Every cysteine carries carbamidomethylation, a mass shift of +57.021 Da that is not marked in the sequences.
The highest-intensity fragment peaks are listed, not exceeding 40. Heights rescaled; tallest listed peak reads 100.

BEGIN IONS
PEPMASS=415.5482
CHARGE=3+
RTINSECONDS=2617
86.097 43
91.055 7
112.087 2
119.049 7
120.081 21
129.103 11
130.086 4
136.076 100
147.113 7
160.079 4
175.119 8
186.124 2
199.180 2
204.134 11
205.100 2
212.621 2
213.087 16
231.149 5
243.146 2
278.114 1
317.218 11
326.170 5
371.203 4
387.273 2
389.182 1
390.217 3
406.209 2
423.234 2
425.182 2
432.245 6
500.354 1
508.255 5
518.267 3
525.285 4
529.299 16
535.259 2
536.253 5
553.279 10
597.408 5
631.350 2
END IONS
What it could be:
1. KNYFYPDLGK [confident]
Mods: none; Theoretical neutral mass: 1243.6237 Da; Backbone bonds with an ion: 8 of 9; Precursor neutral mass: 1243.623 Da; Residues the ladder does not order: K1-N2
Labelled peaks:
- y1, 147.113
- y2, 204.134
- y3, 317.218
- y4, 432.245
- y5, 529.299
- b2, 243.146
- b3, 406.209
- b4, 553.279
- y1-H2O, 129.103
- y1-NH3, 130.086
- y2-H2O, 186.124
- b3-NH3, 389.182
- b4-NH3, 536.253
- a4, 525.285
- PD internal, 213.087
- NY internal, 278.114
- PDL internal, 326.170
- NYF internal, 425.182
- immonium L/I, 86.097
- immonium F, 120.081
- immonium Y, 136.076

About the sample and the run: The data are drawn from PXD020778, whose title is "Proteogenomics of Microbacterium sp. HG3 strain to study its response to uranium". Species of origin: Microbacterium sp. Sample conditions: strain: HG3. The protease used was trypsin. The measurements were made on Q Exactive HF.